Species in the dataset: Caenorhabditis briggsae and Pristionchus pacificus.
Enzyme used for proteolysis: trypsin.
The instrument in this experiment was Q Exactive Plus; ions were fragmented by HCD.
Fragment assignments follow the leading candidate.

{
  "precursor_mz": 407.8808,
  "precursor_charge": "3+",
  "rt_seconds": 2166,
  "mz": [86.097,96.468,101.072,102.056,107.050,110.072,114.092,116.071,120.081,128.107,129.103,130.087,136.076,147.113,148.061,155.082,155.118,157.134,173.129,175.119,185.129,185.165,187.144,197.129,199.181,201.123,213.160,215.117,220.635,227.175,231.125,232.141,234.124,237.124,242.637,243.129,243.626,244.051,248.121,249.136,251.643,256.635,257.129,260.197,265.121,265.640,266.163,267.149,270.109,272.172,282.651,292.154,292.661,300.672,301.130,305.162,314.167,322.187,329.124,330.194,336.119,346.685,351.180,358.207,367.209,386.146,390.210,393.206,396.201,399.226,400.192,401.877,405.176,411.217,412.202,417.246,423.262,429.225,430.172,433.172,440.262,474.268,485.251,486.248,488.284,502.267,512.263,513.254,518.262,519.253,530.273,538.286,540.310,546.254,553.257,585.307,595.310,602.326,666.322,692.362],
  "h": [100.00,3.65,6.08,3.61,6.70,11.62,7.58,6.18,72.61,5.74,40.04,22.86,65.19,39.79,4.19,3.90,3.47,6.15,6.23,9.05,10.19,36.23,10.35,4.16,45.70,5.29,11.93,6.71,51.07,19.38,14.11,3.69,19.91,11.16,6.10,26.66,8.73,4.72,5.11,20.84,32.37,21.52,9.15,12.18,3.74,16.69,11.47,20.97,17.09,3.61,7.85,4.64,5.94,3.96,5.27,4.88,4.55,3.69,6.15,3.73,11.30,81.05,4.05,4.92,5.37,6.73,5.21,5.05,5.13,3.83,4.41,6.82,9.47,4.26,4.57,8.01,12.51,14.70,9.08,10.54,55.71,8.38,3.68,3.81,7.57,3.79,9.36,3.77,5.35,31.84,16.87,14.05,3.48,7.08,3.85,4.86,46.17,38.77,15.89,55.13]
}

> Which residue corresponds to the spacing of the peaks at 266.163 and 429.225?
Observed 163.062, residue mass 163.063, matched to tyrosine (Y).

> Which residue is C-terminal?
K = lysine.

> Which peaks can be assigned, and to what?
147.113 = y1, 260.197 = y2, 423.262 = y3, 538.286 = y4, 595.310 = y5, 692.362 = y6, 346.685 = y6²⁺, 266.163 = b2, 429.225 = b3, 215.117 = b3²⁺, 530.273 = b4, 265.640 = b4²⁺, 314.167 = b5²⁺, 400.192 = b7²⁺, 129.103 = y1-H2O, 130.087 = y1-NH3, 249.136 = b2-NH3, 411.217 = b3-H2O, 412.202 = b3-NH3, 512.263 = b4-H2O, 256.635 = b4-H2O²⁺, 257.129 = b4-NH3²⁺, 305.162 = b5-H2O²⁺, 401.877 = precursor-H2O³⁺, 155.082 = PG internal, 237.124 = YT-CO internal, 265.121 = YT internal, 270.109 = PGD internal, 301.130 = HY internal, 336.119 = GDY internal, 433.172 = PGDY internal, 546.254 = PGDYL internal, 86.097 = immonium L/I, 110.072 = immonium H, 136.076 = immonium Y

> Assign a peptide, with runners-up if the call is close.
1. KHYTPGDYLK (high, 99%)

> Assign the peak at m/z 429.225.
m/z 429.225 is b3: the first 3 residues (KHY), charge 1+.

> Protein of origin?
Fibronectin type-III domain-containing protein (WBGene00107389, A0A8R1UDF7, Pristionchus pacificus), residues 4052 to 4061.

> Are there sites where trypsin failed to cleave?
Count: 1. Location: after K1.

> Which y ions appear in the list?
y1, y2, y3, y4, y5 and y6.